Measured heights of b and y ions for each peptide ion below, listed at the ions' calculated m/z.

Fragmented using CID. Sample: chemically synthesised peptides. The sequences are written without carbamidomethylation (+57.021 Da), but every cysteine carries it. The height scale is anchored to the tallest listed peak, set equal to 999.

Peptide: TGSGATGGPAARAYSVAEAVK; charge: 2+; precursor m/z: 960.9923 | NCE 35
(317.218, 169)[y3+]  (374.167, 52)[b5+]  (446.261, 195)[y4+]  (475.215, 39)[b6+]  (492.746, 52)[b12++]  (517.298, 350)[y5+]
(528.265, 52)[b13++]  (532.236, 78)[b7+]  (547.304, 39)[y10++]  (582.822, 65)[y11++]  (589.258, 65)[b8+]  (609.797, 78)[b14++]
(616.366, 130)[y6+]  (618.341, 39)[y12++]  (653.313, 130)[b15++]  (666.867, 52)[y13++]  (686.310, 78)[b9+]  (695.378, 130)[y14++]
(703.398, 363)[y7+]  (723.889, 246)[y15++]  (738.365, 182)[b17++]  (757.348, 91)[b10+]  (774.412, 493)[y16++]  (802.887, 467)[b18++]
(809.931, 130)[y17++]  (828.385, 104)[b11+]  (838.442, 999)[y18++]  (866.462, 169)[y8+]  (881.958, 376)[y19++]  (887.940, 415)[b20++]
(910.469, 156)[y20++]  (937.499, 195)[y9+]  (984.486, 234)[b12+]  (1055.523, 285)[b13+]  (1093.600, 182)[y10+]  (1164.637, 182)[y11+]
(1218.586, 675)[b14+]  (1235.674, 39)[y12+]  (1305.618, 298)[b15+]  (1332.727, 285)[y13+]  (1389.749, 130)[y14+]  (1404.687, 856)[b16+]
(1446.770, 285)[y15+]  (1475.724, 532)[b17+]  (1547.818, 91)[y16+]  (1604.766, 973)[b18+]  (1675.876, 843)[y18+]  (1774.872, 467)[b20+]

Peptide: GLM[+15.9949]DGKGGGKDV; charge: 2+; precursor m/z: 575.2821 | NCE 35
(171.113, 24)[b2+]  (233.113, 73)[y2+]  (318.148, 122)[b3+]  (361.208, 24)[y3+]  (418.230, 49)[y4+]  (433.175, 195)[b4+]
(459.229, 146)[b10++]  (475.251, 73)[y5+]  (490.197, 999)[b5+]  (516.743, 999)[b11++]  (532.273, 292)[y6+]  (546.771, 73)[y11++]
(618.292, 73)[b6+]  (660.367, 49)[y7+]  (717.389, 414)[y8+]  (732.334, 49)[b8+]  (789.356, 49)[b9+]  (832.416, 341)[y9+]
(917.451, 122)[b10+]  (979.451, 122)[y10+]

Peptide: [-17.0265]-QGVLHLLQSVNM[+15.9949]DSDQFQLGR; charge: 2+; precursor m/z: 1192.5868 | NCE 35
(345.224, 10)[y3+]  (473.283, 80)[y4+]  (518.272, 739)[b5+]  (620.352, 130)[y5+]  (631.356, 619)[b6+]  (660.342, 10)[b12++]
(713.325, 20)[y12++]  (744.440, 539)[b7+]  (748.410, 779)[y6+]  (756.841, 10)[y13++]  (761.372, 100)[b14++]  (818.885, 20)[b15++]
(863.437, 150)[y7+]  (872.499, 669)[b8+]  (877.412, 20)[y15++]  (933.954, 40)[y16++]  (950.469, 999)[y8+]  (956.449, 20)[b17++]
(959.531, 140)[b9+]  (1002.484, 539)[y17++]  (1020.478, 20)[b18++]  (1058.599, 240)[b10+]  (1065.496, 230)[y9+]  (1077.020, 70)[b19++]
(1105.531, 60)[b20++]  (1108.560, 30)[y19++]  (1172.642, 240)[b11+]  (1212.531, 130)[y10+]  (1319.678, 120)[b12+]  (1326.574, 569)[y11+]
(1425.643, 200)[y12+]  (1434.705, 490)[b13+]  (1512.675, 699)[y13+]  (1521.737, 40)[b14+]  (1636.764, 420)[b15+]  (1640.733, 340)[y14+]
(1753.817, 400)[y15+]  (1764.822, 50)[b16+]  (1866.901, 230)[y16+]  (1911.891, 70)[b17+]

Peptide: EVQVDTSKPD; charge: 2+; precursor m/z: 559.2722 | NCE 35
(229.118, 50)[b2+]  (231.098, 999)[y2+]  (357.177, 120)[b3+]  (359.193, 330)[y3+]  (444.227, 30)[b8++]  (445.217, 330)[y8++]
(446.225, 300)[y4+]  (456.245, 130)[b4+]  (492.753, 30)[b9++]  (494.751, 40)[y9++]  (547.272, 280)[y5+]  (571.272, 40)[b5+]
(662.299, 919)[y6+]  (672.320, 90)[b6+]  (759.352, 230)[b7+]  (761.368, 480)[y7+]  (887.447, 899)[b8+]  (889.426, 270)[y8+]

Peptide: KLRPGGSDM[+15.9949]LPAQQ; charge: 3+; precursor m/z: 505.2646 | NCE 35
(147.076, 30)[y1+]  (275.135, 10)[y2+]  (443.225, 50)[y4+]  (536.284, 180)[b10++]  (584.811, 20)[b11++]  (620.329, 230)[b12++]
(684.359, 999)[b13++]

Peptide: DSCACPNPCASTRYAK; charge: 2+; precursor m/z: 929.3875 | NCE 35
(363.097, 50)[b3+]  (434.134, 50)[b4+]  (478.735, 25)[y8++]  (594.165, 75)[b5+]  (632.809, 75)[y11++]  (638.362, 75)[y5+]
(712.824, 125)[y12++]  (725.394, 150)[y6+]  (739.284, 125)[b13++]  (748.343, 100)[y13++]  (796.431, 125)[y7+]  (805.260, 50)[b7+]
(828.358, 125)[y14++]  (856.335, 100)[b15++]  (871.874, 999)[y15++]  (902.313, 50)[b8+]  (956.462, 50)[y8+]  (1053.515, 500)[y9+]
(1133.381, 50)[b10+]  (1167.557, 50)[y10+]  (1264.610, 749)[y11+]  (1424.641, 125)[y12+]  (1477.562, 50)[b13+]  (1640.625, 50)[b14+]
(1711.662, 50)[b15+]

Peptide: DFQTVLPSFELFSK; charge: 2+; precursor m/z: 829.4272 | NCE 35
(381.213, 20)[y3+]  (391.161, 30)[b3+]  (429.224, 10)[y7++]  (492.209, 50)[b4+]  (494.297, 70)[y4+]  (591.277, 200)[b5+]
(623.340, 30)[y5+]  (698.380, 50)[y12++]  (704.361, 280)[b6+]  (770.408, 20)[y6+]  (771.914, 10)[y13++]  (801.414, 609)[b7+]
(857.440, 20)[y7+]  (954.493, 679)[y8+]  (1035.515, 30)[b9+]  (1067.577, 999)[y9+]  (1164.557, 40)[b10+]  (1166.646, 60)[y10+]
(1267.693, 60)[y11+]  (1424.710, 10)[b12+]  (1511.742, 10)[b13+]

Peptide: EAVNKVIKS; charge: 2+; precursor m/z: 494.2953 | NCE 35
(201.087, 222)[b2+]  (234.145, 555)[y2+]  (347.229, 222)[y3+]  (394.255, 333)[y7++]  (429.774, 444)[y8++]  (441.774, 444)[b8++]
(446.297, 222)[y4+]  (574.392, 111)[y5+]  (641.362, 222)[b6+]  (688.435, 444)[y6+]  (754.446, 999)[b7+]  (787.504, 333)[y7+]

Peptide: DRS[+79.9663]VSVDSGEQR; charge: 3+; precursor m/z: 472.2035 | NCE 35
(175.119, 229)[y1+]  (216.614, 16)[y3++]  (245.124, 82)[y4++]  (272.135, 98)[b2+]  (288.640, 573)[y5++]  (303.178, 704)[y2+]
(346.154, 966)[y6++]  (362.655, 180)[b6++]  (395.688, 459)[y7++]  (420.168, 901)[b7++]  (432.220, 966)[y3+]  (439.134, 835)[b3+]
(463.684, 999)[b8++]  (488.738, 16)[y9++]  (489.242, 999)[y4+]  (492.195, 131)[b9++]  (538.202, 115)[b4+]  (556.716, 115)[b10++]
(576.274, 835)[y5+]  (620.746, 115)[b11++]  (625.234, 590)[b5+]  (650.288, 66)[y11++]  (691.301, 786)[y6+]  (724.303, 524)[b6+]
(790.369, 16)[y7+]  (839.329, 164)[b7+]  (926.362, 16)[b8+]

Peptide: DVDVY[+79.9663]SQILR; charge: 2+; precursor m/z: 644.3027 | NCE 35
(215.103, 20)[b2+]  (288.203, 20)[y2+]  (330.130, 50)[b3+]  (401.287, 40)[y3+]  (429.198, 40)[b4+]  (479.742, 40)[y7++]
(529.346, 30)[y4+]  (537.255, 120)[y8++]  (586.789, 20)[y9++]  (616.378, 999)[y5+]  (672.228, 20)[b5+]  (859.407, 160)[y6+]
(887.318, 20)[b7+]  (958.476, 40)[y7+]  (1000.402, 30)[b8+]  (1073.503, 70)[y8+]  (1113.486, 40)[b9+]

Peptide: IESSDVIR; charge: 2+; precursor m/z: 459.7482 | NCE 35
(175.119, 20)[y1+]  (243.134, 420)[b2+]  (288.203, 30)[y2+]  (330.166, 40)[b3+]  (387.271, 30)[y3+]  (403.206, 30)[y7++]
(502.298, 30)[y4+]  (532.225, 10)[b5+]  (589.330, 70)[y5+]  (676.362, 999)[y6+]  (805.405, 80)[y7+]

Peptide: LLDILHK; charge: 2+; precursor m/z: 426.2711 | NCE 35
(147.113, 30)[y1+]  (227.175, 190)[b2+]  (284.172, 40)[y2+]  (313.187, 20)[y5++]  (342.202, 90)[b3+]  (369.729, 70)[y6++]
(397.256, 60)[y3+]  (455.286, 30)[b4+]  (510.340, 90)[y4+]  (568.370, 20)[b5+]  (625.367, 999)[y5+]  (705.429, 80)[b6+]
(738.451, 120)[y6+]

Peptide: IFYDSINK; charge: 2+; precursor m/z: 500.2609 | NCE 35
(261.156, 280)[y2+]  (424.223, 30)[b3+]  (461.272, 30)[y4+]  (539.250, 20)[b4+]  (576.299, 70)[y5+]  (739.362, 999)[y6+]
(886.430, 90)[y7+]